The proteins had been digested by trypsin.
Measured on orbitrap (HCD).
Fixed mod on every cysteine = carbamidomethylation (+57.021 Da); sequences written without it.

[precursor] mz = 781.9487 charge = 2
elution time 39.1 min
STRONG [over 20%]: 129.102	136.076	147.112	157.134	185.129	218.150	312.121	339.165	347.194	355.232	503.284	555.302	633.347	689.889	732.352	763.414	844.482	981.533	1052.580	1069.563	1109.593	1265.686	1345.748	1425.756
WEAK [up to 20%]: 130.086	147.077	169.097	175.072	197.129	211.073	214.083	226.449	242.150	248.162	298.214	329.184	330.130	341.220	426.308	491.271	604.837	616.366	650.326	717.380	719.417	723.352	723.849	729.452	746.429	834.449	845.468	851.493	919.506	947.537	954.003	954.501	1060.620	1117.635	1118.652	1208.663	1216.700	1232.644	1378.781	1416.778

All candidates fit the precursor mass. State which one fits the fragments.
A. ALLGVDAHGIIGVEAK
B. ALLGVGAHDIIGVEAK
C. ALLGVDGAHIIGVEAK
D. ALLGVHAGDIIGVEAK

Option B.

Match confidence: 99%
Peaks accounted for: y1+ (147.11), y2+ (218.15), y3+ (347.19), y5+ (503.28), y6+ (616.37), y7+ (729.45), y8+ (844.48), y9+ (981.53), y9++ (491.27), y10+ (1052.58), y11+ (1109.59), y11++ (555.30), y12+ (1208.66), y12++ (604.84), y13+ (1265.69), y13++ (633.35), y14+ (1378.78), y14++ (689.89), y15++ (746.43), b2+ (185.13), b3+ (298.21), b4+ (355.23), b8+ (719.42), b9+ (834.45), b10+ (947.54), b11+ (1060.62), b12+ (1117.64), b13+ (1216.70), b14+ (1345.75), b15+ (1416.78), y1-H2O+ (129.10), y1-NH3+ (130.09), y3-H2O+ (329.18), a2+ (157.13)